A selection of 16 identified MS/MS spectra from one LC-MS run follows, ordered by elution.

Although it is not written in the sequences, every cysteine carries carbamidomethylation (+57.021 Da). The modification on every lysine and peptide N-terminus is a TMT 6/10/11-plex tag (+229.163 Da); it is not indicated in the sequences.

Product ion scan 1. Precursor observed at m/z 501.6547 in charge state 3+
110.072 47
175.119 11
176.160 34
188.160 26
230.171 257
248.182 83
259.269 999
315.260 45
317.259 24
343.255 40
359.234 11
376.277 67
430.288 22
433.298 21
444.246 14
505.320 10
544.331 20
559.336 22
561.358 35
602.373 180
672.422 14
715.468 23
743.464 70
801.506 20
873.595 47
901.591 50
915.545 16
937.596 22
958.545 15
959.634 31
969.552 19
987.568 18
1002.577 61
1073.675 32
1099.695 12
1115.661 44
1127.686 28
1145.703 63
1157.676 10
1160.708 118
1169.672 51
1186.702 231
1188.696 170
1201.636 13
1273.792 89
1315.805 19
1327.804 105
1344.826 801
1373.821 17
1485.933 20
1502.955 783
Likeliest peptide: LSNKPEK
Est. probability: 0.90
Chemical formula: C59[13C]12H122N13[15N]3O18
Theoretical neutral mass: 1501.9437 Da
Precursor error: -0.9 ppm
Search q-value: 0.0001
Precursor neutral mass: 1501.942 Da
Identified fragments:
230.171 whole tag
315.260 a1
343.255 b1
376.277 y1
430.288 b2
505.320 y2
544.331 b3
602.373 y3
873.595 a4
901.591 b4
959.634 y4
1073.675 y5
1099.695 a6
1127.686 b6
1160.708 y6
1502.955 prec

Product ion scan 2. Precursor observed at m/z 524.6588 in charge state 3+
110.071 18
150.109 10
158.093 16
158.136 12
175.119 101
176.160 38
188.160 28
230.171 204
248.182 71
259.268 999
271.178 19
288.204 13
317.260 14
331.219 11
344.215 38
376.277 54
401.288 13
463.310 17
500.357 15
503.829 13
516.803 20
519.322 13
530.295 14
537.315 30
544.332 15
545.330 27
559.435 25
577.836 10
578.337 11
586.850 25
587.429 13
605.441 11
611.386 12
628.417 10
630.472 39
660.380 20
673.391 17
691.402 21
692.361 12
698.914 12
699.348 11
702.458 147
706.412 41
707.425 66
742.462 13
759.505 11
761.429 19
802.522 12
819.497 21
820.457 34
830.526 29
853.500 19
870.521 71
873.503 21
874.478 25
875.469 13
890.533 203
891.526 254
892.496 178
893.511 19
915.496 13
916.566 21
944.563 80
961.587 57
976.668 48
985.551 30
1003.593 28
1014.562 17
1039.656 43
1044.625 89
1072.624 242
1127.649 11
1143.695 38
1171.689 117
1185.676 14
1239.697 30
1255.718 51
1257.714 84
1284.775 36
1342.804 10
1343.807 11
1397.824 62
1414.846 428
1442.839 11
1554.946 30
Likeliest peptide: KDQNQVILR
Est. probability: 0.99
Chemical formula: C63[13C]8H124N18[15N]2O19
Theoretical neutral mass: 1570.9561 Da
Precursor error: -1.0 ppm
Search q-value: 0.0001
Precursor neutral mass: 1570.955 Da
Identified fragments:
158.093 y1-NH3
175.119 y1
230.171 whole tag
271.178 y2-NH3
288.204 y2
401.288 y3
500.357 y4
559.435 a1
577.836 b6-NH3^2
578.337 b6-NH3^2+i
587.429 b1
611.386 y5-NH3
628.417 y5
702.458 b2
742.462 y6
802.522 a3
830.526 b3
853.500 y7-NH3
870.521 y7
916.566 a4
944.563 b4
985.551 y8
1044.625 a5
1072.624 b5
1143.695 a6
1171.689 b6
1284.775 b7

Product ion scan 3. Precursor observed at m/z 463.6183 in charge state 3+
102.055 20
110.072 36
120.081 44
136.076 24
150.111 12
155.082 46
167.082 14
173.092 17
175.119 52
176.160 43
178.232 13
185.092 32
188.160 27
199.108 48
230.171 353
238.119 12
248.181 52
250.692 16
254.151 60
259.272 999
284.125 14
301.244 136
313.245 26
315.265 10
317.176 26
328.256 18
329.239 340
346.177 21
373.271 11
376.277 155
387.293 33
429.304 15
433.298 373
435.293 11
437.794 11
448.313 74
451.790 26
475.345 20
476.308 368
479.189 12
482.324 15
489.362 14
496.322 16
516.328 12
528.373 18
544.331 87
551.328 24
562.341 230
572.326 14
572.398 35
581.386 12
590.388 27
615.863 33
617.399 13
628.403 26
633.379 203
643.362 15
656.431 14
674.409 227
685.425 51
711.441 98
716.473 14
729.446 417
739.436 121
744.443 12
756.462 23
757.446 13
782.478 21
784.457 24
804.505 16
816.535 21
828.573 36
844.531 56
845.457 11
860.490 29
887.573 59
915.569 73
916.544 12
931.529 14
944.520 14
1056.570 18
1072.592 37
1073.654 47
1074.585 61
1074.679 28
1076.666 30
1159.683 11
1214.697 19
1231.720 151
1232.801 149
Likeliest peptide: EKQAWIR
Est. probability: 0.90
Chemical formula: C58[13C]8H107N15[15N]2O15
Theoretical neutral mass: 1387.8342 Da
Precursor error: -0.8 ppm
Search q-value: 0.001
Precursor neutral mass: 1387.833 Da
Identified fragments:
102.055 imm E
175.119 y1
230.171 whole tag
551.328 b5^2
716.473 b2
816.535 a3
844.531 b3
887.573 a4
915.569 b4

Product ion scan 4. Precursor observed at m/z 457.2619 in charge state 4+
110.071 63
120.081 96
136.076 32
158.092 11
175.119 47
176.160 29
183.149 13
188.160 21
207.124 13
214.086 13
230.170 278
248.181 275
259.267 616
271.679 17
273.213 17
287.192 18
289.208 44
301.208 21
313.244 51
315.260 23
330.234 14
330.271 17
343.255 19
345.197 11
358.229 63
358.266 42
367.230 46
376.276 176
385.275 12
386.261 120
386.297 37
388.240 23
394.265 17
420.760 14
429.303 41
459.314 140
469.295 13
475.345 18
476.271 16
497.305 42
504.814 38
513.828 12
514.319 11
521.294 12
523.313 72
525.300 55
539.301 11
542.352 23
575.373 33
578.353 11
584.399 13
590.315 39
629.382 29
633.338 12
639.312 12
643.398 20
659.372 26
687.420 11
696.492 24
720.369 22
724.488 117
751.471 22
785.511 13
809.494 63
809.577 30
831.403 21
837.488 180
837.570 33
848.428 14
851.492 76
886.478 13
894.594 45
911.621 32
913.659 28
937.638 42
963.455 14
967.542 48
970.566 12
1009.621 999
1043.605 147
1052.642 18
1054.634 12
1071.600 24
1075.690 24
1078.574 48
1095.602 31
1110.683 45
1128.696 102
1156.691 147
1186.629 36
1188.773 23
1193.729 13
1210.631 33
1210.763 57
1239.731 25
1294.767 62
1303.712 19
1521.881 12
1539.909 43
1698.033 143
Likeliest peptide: HKLGDFM[+15.9949]M[+15.9949]K
Est. probability: 0.99
Chemical formula: C73[13C]12H139N16[15N]3O20S2
Theoretical neutral mass: 1825.0199 Da
Precursor error: -0.8 ppm
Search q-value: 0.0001
Precursor neutral mass: 1825.018 Da
Identified fragments:
110.071 imm H
120.081 imm F
230.170 whole tag
358.266 y1-H2O
367.230 b1
376.276 y1
459.314 y2-CH4SO
523.313 y2
643.398 int. KLGD
696.492 a2
724.488 b2
809.577 a3
837.570 b3
894.594 b4
1009.621 b5
1128.696 a6
1156.691 b6
1239.731 b7-CH4SO

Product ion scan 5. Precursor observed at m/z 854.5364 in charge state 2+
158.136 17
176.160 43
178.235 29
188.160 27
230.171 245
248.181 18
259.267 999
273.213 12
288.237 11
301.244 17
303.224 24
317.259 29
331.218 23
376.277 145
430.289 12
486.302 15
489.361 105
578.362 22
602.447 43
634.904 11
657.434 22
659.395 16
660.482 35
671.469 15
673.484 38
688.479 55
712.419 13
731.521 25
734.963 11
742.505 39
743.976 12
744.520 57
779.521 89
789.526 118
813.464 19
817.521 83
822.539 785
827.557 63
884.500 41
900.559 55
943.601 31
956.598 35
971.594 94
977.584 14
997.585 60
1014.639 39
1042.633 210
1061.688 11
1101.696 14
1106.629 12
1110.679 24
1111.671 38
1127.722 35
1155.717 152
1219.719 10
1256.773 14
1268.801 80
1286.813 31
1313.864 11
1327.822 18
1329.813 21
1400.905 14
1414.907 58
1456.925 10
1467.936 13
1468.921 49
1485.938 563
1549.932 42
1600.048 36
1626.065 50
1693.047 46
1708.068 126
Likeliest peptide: TKEM[+15.9949]AAILK
Est. probability: 0.90
Chemical formula: C68[13C]12H141N14[15N]3O20S
Theoretical neutral mass: 1707.0573 Da
Precursor error: +0.5 ppm
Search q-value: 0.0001
Precursor neutral mass: 1707.058 Da
Identified fragments:
230.171 whole tag
303.224 a1
331.218 b1
376.277 y1
489.361 y2
602.447 y3
660.482 a2
673.484 y4
688.479 b2
744.520 y5
789.526 a3
817.521 b3
822.539 prec-CH4SO^2
827.557 y6-CH4SO
900.559 b4-CH4SO
956.598 y7-CH4SO
971.594 b5-CH4SO
1042.633 b6-CH4SO
1106.629 b6
1155.717 b7-CH4SO
1219.719 b7
1268.801 b8-CH4SO
1313.864 y8-CH4SO
1708.068 prec

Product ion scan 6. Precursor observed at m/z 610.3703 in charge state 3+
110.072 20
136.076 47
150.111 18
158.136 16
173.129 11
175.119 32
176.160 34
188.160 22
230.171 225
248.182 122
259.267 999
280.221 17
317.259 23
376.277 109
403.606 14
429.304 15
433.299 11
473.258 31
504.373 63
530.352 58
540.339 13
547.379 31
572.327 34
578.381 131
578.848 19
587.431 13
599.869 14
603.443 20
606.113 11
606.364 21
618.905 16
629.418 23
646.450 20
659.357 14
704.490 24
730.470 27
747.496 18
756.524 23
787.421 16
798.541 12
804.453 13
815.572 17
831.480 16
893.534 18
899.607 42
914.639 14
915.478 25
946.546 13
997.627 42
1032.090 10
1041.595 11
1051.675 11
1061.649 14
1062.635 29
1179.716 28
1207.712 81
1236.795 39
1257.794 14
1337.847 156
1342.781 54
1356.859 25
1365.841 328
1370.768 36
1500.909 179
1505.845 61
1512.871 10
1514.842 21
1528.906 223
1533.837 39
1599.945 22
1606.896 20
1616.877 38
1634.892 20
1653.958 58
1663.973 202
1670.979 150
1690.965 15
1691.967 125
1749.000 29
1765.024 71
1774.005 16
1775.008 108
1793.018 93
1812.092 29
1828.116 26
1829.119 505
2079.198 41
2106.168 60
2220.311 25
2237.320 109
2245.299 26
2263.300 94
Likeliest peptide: NEVSQQVAVLKR
Est. probability: 0.90
Chemical formula: C74[13C]8H143N21[15N]2O23
Theoretical neutral mass: 1828.0936 Da
Precursor error: -2.5 ppm
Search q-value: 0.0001
Precursor neutral mass: 1828.089 Da
Identified fragments:
175.119 y1
230.171 whole tag
473.258 b2
572.327 b3
659.357 b4
787.421 b5
798.541 y5-NH3
815.572 y5
914.639 y6
915.478 b6
1257.794 y9
1356.859 y10
1829.119 prec

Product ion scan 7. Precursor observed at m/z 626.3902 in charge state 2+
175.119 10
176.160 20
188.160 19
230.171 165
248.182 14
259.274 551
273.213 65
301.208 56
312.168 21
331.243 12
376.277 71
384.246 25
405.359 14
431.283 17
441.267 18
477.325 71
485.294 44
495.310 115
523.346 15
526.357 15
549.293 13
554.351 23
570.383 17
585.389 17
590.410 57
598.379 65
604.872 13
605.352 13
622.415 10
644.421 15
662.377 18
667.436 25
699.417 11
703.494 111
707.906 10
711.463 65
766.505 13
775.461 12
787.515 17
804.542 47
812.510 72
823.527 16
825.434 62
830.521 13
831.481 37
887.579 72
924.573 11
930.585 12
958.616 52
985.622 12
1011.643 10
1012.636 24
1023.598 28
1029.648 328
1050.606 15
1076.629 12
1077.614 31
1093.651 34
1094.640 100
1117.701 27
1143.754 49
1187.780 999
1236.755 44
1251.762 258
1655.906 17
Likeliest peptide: AM[+15.9949]TLLTK
Est. probability: 0.90
Chemical formula: C50[13C]8H104N10[15N]2O15S
Theoretical neutral mass: 1250.7674 Da
Precursor error: -1.2 ppm
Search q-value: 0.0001
Precursor neutral mass: 1250.766 Da
Identified fragments:
230.171 whole tag
273.213 a1
301.208 b1
376.277 y1
384.246 b2-CH4SO
477.325 y2
485.294 b3-CH4SO
549.293 b3
590.410 y3
598.379 b4-CH4SO
662.377 b4
703.494 y4
711.463 b5-CH4SO
775.461 b5
787.515 y5-NH3
804.542 y5
812.510 b6-CH4SO
887.579 y6-CH4SO

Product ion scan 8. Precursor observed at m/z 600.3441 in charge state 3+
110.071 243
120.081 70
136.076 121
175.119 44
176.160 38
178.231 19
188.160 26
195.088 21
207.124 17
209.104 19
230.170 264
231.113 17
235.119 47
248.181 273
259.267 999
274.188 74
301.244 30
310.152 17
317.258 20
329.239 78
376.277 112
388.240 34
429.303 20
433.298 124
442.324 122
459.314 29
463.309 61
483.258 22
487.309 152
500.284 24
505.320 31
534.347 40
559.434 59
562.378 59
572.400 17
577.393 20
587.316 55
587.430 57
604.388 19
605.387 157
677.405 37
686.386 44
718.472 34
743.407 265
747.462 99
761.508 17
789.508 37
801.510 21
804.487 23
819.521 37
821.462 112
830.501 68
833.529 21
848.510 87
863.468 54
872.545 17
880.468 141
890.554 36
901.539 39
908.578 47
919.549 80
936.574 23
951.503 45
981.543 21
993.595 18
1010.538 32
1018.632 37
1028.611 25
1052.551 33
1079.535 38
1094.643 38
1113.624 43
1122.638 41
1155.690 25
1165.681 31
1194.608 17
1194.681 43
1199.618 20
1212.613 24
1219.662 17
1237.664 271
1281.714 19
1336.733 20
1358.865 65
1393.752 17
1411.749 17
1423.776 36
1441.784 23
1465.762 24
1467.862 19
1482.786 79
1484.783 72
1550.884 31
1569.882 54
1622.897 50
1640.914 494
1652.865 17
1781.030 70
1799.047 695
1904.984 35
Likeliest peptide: GTVIFTAHGVSPEVR
Est. probability: 0.90
Chemical formula: C78[13C]4H132N21[15N]O23
Theoretical neutral mass: 1797.9940 Da
Precursor error: +9.1 ppm
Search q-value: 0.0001
Precursor neutral mass: 1798.010 Da
Identified fragments:
110.071 imm H
120.081 imm F
175.119 y1
230.170 whole tag
274.188 y2
310.152 int. TAH
388.240 b2
459.314 a3
483.258 y4-NH3
487.309 b3
500.284 y4
587.316 y5
686.386 y6
743.407 y7
747.462 b5
830.501 b6-H2O
848.510 b6
880.468 y8
901.539 b7-H2O
919.549 b7
951.503 y9
1052.551 y10
1113.624 b9
1194.681 b10-H2O
1199.618 y11
1281.714 b11-H2O
1393.752 y13-H2O

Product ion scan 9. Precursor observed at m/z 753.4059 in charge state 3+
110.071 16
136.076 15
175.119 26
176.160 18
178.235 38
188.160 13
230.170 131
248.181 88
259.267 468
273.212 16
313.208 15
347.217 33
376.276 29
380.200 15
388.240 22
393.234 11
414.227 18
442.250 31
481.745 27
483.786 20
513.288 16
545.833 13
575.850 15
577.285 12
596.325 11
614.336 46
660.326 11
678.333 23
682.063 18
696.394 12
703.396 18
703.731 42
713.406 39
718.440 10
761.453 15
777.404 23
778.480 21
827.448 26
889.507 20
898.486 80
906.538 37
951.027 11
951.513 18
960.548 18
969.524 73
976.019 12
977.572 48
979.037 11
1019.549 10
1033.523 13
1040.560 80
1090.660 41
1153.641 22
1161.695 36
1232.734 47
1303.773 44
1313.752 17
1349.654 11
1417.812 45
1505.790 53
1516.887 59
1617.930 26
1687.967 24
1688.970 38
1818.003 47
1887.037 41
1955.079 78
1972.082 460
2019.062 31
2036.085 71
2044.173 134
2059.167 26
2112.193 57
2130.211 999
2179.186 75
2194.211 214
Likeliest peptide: M[+15.9949]EATVNAAALAQM[+15.9949]YKR
Est. probability: 0.90
Chemical formula: C91[13C]8H166N24[15N]2O29S2
Theoretical neutral mass: 2257.1965 Da
Precursor error: -0.3 ppm
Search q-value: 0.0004
Precursor neutral mass: 2257.196 Da
Identified fragments:
136.076 imm Y
175.119 y1
230.170 whole tag
442.250 b2-CH4SO
513.288 b3-CH4SO
577.285 b3
614.336 b4-CH4SO
660.326 b4-H2O
678.333 b4
713.406 b5-CH4SO
777.404 b5
778.480 y4-CH4SO
827.448 b6-CH4SO
898.486 b7-CH4SO
906.538 y5-CH4SO
969.524 b8-CH4SO
977.572 y6-CH4SO
1033.523 b8
1040.560 b9-CH4SO
1090.660 y7-CH4SO
1153.641 b10-CH4SO
1161.695 y8-CH4SO
1232.734 y9-CH4SO
1303.773 y10-CH4SO
1417.812 y11-CH4SO
1516.887 y12-CH4SO
1617.930 y13-CH4SO
1688.970 y14-CH4SO
1818.003 y15-CH4SO

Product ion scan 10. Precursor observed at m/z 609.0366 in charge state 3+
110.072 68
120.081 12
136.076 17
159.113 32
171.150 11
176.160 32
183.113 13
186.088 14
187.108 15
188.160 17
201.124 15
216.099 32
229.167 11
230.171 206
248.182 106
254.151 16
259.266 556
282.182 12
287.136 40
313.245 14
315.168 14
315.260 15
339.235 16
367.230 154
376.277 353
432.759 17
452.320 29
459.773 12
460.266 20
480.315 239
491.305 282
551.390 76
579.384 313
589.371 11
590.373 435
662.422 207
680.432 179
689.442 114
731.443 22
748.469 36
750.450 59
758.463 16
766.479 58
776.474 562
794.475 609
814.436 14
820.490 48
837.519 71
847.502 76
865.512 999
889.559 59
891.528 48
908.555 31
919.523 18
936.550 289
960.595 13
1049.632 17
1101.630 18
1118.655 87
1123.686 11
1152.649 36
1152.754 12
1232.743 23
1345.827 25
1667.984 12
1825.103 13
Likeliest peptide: HIVTNAALSVVDK
Est. probability: 0.99
Chemical formula: C76[13C]8H143N19[15N]2O23
Theoretical neutral mass: 1824.0875 Da
Precursor error: +0.3 ppm
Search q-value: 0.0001
Precursor neutral mass: 1824.088 Da
Identified fragments:
110.072 imm H
159.113 int. SV-CO
183.113 int. VT-H2O
186.088 int. NA
187.108 int. SV
201.124 int. VT
216.099 int. TN
230.171 whole tag
287.136 int. TNA
315.168 int. VTN
339.235 a1
367.230 b1
376.277 y1
452.320 a2
459.773 b7-H2O^2
460.266 b7-NH3^2
480.315 b2
491.305 y2
551.390 a3
579.384 b3
590.373 y3
662.422 b4-H2O
680.432 b4
689.442 y4
758.463 y5-H2O
766.479 a5
776.474 y5
794.475 b5
837.519 a6
847.502 b6-H2O
865.512 b6
889.559 y6
908.555 a7
919.523 b7-NH3
936.550 b7
960.595 y7
1049.632 b8
1118.655 b9-H2O
1825.103 prec

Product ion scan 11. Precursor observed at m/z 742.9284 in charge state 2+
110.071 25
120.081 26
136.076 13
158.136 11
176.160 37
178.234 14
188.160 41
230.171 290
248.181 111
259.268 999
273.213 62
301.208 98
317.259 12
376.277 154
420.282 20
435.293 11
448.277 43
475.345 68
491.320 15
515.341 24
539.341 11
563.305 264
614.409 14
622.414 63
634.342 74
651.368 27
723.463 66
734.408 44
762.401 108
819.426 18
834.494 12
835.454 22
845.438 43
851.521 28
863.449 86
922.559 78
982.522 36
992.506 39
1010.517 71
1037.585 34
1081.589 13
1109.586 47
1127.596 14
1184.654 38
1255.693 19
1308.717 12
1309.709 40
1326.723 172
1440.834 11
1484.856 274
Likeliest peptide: AFDAQTFVK
Est. probability: 0.99
Chemical formula: C64[13C]8H111N13[15N]2O18
Theoretical neutral mass: 1483.8441 Da
Precursor error: -1.2 ppm
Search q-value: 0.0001
Precursor neutral mass: 1483.842 Da
Identified fragments:
120.081 imm F
230.171 whole tag
273.213 a1
301.208 b1
376.277 y1
420.282 a2
448.277 b2
475.345 y2
563.305 b3
622.414 y3
634.342 b4
723.463 y4
734.408 a5
762.401 b5
834.494 y5-NH3
835.454 a6
845.438 b6-H2O
851.521 y5
863.449 b6
922.559 y6
982.522 a7
992.506 b7-H2O
1010.517 b7
1037.585 y7
1081.589 a8
1109.586 b8
1184.654 y8
1484.856 prec

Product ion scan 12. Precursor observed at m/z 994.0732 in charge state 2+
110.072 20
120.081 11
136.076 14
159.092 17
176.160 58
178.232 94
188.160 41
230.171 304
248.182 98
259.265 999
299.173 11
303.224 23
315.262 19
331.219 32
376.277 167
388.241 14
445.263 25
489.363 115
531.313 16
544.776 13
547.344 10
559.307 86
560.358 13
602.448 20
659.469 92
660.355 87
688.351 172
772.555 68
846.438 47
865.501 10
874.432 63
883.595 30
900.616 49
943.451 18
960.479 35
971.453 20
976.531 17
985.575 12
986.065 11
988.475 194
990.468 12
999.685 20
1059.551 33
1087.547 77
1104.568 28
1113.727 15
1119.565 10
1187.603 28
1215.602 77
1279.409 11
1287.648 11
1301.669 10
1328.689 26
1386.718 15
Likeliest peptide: TGGNEWNVQIGILK
Est. probability: 0.99
Chemical formula: C84[13C]8H149N21[15N]2O25
Theoretical neutral mass: 1986.1304 Da
Precursor error: +0.7 ppm
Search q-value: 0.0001
Precursor neutral mass: 1986.132 Da
Identified fragments:
159.092 imm W
230.171 whole tag
299.173 int. QIG
303.224 a1
331.219 b1
376.277 y1
388.241 b2
445.263 b3
489.363 y2
531.313 a4
559.307 b4
602.448 y3
659.469 y4
660.355 a5
688.351 b5
772.555 y5
846.438 a6
874.432 b6
883.595 y6-NH3
900.616 y6
960.479 a7
971.453 b7-NH3
988.475 b7
999.685 y7
1059.551 a8
1087.547 b8
1113.727 y8
1187.603 a9
1215.602 b9
1328.689 b10

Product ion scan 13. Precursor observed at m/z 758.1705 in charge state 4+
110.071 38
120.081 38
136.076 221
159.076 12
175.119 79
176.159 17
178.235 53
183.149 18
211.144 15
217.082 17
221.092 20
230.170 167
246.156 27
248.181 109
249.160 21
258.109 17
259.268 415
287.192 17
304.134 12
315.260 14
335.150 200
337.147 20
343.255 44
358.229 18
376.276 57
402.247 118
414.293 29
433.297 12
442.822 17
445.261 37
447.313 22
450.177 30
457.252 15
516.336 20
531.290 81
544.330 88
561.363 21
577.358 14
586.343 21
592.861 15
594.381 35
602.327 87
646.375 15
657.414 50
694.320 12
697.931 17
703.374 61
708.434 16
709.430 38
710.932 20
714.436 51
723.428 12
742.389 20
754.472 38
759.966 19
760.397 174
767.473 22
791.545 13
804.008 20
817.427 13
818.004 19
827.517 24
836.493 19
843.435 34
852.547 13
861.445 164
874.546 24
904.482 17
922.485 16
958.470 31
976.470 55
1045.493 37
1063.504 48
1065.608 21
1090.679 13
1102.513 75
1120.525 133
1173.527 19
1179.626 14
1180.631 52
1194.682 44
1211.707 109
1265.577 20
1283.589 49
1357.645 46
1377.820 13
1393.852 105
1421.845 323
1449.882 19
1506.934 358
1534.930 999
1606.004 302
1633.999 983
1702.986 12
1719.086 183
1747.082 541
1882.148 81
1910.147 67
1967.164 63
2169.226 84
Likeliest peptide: GASVIGLNNRPLLVLYGSDTGTAEGVAR
Est. probability: 0.99
Chemical formula: C129[13C]4H222N37[15N]O42
Theoretical neutral mass: 3028.6508 Da
Precursor error: +0.7 ppm
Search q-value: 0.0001
Precursor neutral mass: 3028.653 Da
Identified fragments:
136.076 imm Y
159.076 int. AS
175.119 y1
183.149 int. PL-CO
211.144 int. PL
217.082 int. DT
221.092 int. YG
230.170 whole tag
246.156 y2
258.109 int. AEG
287.192 b1
358.229 b2
402.247 y4
445.261 b3
516.336 a4
531.290 y5
544.330 b4
602.327 y6
646.375 b11-NH3^2
657.414 b5
703.374 y7
714.436 b6
742.389 y8-H2O
760.397 y8
827.517 b7
843.435 y9-H2O
861.445 y9
976.470 y10
1045.493 y11-H2O
1063.504 y11
1102.513 y12-H2O
1120.525 y12
1194.682 b10-NH3
1211.707 b10
1265.577 y13-H2O
1283.589 y13
1393.852 a12
1421.845 b12
1506.934 a13
1534.930 b13
1606.004 a14
1633.999 b14
1719.086 a15
1747.082 b15
1882.148 a16
1910.147 b16
1967.164 b17
2169.226 b19

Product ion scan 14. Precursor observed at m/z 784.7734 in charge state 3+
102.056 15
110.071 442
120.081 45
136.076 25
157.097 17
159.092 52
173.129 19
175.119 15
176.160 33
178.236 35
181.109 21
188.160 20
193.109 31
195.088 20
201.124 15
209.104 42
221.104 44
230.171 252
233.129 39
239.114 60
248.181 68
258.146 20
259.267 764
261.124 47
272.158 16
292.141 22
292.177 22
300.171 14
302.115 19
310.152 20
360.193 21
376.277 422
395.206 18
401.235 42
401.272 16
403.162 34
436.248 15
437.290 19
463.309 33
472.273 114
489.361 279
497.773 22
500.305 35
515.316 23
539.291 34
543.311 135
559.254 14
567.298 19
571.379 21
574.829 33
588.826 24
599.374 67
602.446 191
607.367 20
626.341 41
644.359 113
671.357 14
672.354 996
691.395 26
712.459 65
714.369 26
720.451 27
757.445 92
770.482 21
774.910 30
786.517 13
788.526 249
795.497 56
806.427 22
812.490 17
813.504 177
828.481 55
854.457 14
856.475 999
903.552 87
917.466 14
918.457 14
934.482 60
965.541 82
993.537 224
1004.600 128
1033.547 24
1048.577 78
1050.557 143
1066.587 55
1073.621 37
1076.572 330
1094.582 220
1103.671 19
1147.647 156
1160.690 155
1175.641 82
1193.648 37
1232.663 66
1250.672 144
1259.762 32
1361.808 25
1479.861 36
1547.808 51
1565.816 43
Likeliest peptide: VGNVLTPYVFVGADNNSK
Est. probability: 0.90
Chemical formula: C101[13C]8H172N24[15N]2O31
Theoretical neutral mass: 2351.2891 Da
Precursor error: +3.9 ppm
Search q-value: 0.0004
Precursor neutral mass: 2351.298 Da
Identified fragments:
120.081 imm F
136.076 imm Y
230.171 whole tag
376.277 y1
395.206 y5-NH3^2
463.309 y2
500.305 b3
571.379 a4
599.374 b4
691.395 y4
712.459 b5
795.497 b6-H2O
806.427 y5
813.504 b6
934.482 y7
1033.547 y8
1073.621 b8

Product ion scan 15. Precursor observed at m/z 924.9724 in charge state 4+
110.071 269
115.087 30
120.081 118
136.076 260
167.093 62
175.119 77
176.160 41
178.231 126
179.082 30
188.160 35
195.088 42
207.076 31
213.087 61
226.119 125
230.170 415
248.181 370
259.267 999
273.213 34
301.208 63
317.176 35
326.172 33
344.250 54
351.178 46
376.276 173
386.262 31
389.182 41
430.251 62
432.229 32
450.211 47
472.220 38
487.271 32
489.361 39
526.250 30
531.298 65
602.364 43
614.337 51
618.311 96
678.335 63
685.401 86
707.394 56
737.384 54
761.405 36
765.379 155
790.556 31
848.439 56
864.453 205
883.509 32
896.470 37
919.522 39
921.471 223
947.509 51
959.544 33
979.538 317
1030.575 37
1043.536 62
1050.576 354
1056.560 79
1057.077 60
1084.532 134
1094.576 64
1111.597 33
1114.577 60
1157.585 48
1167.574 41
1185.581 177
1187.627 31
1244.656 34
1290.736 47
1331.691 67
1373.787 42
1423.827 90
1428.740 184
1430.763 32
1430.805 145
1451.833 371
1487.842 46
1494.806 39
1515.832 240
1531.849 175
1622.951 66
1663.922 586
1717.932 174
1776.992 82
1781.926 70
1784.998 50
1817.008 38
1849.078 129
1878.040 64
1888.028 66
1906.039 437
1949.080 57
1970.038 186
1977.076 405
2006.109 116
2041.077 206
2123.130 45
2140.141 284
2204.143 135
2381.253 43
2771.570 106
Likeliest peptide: DSWFVGYTPQYTAAVWTGM[+15.9949]GENEAGKK
Est. probability: 0.90
Chemical formula: C160[13C]12H253N36[15N]3O49S
Theoretical neutral mass: 3695.8539 Da
Precursor error: +1.8 ppm
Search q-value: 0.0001
Precursor neutral mass: 3695.860 Da
Identified fragments:
120.081 imm F
136.076 imm Y
230.170 whole tag
376.276 y1
432.229 b2
618.311 b3
737.384 a4
765.379 b4
790.556 y3
864.453 b5
921.471 b6
1084.532 b7
1157.585 a8
1167.574 b8-H2O
1185.581 b8
1290.736 y8
1373.787 y9-CH4SO
1430.805 y10-CH4SO
1494.806 y10
1531.849 y11-CH4SO
1717.932 y12-CH4SO
1781.926 y12
1817.008 y13-CH4SO
1888.028 y14-CH4SO
Another precursor seems to contribute: AETM[+15.9949]FSVFKPDIEAYPSGHAFFM[+15.9949]QSVLR/4 at m/z 924.72, with y1 175.119, b2 430.251, b3 531.298, y5 602.364, b4 678.335, y7 896.470, y8 1043.536, y9 1114.577, b9 1515.832, b13 1970.038, b14 2041.077, b15 2204.143

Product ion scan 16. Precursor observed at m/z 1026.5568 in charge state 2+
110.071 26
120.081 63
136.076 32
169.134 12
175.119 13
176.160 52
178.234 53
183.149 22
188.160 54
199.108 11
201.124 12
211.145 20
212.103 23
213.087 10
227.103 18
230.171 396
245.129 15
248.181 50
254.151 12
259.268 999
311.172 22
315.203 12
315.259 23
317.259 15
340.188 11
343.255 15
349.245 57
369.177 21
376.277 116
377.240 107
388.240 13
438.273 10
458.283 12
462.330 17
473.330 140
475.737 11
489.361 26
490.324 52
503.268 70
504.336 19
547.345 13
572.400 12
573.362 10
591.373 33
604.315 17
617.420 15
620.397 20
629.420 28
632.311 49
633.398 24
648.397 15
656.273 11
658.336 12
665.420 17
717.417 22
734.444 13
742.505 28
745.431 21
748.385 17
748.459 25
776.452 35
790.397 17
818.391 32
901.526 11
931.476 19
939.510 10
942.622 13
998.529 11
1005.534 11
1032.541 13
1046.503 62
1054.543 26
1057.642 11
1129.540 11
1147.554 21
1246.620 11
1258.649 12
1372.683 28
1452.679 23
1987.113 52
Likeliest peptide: SADEWLDTVLGM[+15.9949]LK
Est. probability: 0.90
Chemical formula: C86[13C]8H152N18[15N]2O28S
Theoretical neutral mass: 2051.1015 Da
Precursor error: -1.2 ppm
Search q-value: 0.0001
Precursor neutral mass: 2051.099 Da
Identified fragments:
230.171 whole tag
376.277 y1
388.240 b2
489.361 y2
503.268 b3
572.400 y3-CH4SO
604.315 a4
629.420 y4-CH4SO
632.311 b4
742.505 y5-CH4SO
790.397 a5
818.391 b5
931.476 b6
942.622 y7-CH4SO
1046.503 b7
1129.540 b8-H2O
1147.554 b8
1246.620 b9

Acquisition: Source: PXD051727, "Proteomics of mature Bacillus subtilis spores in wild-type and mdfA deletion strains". The specimen is from Bacillus subtilis PY79. Sample details: strain: PY79; material: mature spores; extract: high pH reversed-phase peptide fraction; fraction: 6. The proteins underwent trypsin digestion. MS used: Orbitrap Fusion.